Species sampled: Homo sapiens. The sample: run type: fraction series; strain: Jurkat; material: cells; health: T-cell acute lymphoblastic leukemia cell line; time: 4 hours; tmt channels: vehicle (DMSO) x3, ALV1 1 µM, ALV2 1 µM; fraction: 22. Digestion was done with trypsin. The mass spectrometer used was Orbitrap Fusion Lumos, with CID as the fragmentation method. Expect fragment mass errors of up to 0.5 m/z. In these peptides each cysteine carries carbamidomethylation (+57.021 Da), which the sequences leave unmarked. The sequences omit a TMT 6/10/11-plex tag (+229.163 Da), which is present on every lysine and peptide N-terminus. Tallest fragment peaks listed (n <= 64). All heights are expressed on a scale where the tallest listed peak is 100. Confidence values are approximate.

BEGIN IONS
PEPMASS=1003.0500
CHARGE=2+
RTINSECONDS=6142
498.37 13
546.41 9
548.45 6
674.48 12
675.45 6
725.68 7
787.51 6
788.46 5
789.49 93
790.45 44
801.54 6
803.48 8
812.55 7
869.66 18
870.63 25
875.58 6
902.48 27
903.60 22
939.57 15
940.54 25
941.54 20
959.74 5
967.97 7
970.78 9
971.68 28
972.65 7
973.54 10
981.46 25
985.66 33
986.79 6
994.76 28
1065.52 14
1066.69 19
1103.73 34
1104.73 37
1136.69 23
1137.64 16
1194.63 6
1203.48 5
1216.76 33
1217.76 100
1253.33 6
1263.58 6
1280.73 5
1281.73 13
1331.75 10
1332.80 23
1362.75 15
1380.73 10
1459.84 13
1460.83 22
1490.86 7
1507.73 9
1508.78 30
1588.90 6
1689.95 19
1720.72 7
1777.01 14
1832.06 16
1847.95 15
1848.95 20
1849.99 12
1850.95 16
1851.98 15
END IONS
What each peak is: {"498.37": "y4", "546.41": "b3", "674.48": "b4", "675.45": "b4 M+1", "725.68": "y6", "789.49": "b5", "790.45": "b5 M+1", "812.55": "y7", "869.66": "y8", "902.48": "b6", "940.54": "y9", "1065.52": "b7", "1103.73": "y10", "1136.69": "b8", "1137.64": "b8 M+1", "1216.76": "y11", "1263.58": "b10-NH3", "1280.73": "b10", "1331.75": "y12", "1362.75": "b11-NH3", "1459.84": "y13", "1490.86": "b12-NH3", "1507.73": "b12", "1689.95": "a14"}
Candidate peptides:
#1 STQQDIYAGSVQPILR (prob. 0.99)
Matched intensity: 41%
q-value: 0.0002
Protein: Kinesin-like protein KIF22 (KIF22, Q14807)
Species: Homo sapiens
Residues whose order the peaks leave open: S1-Q3, V11-Q12, P13-R16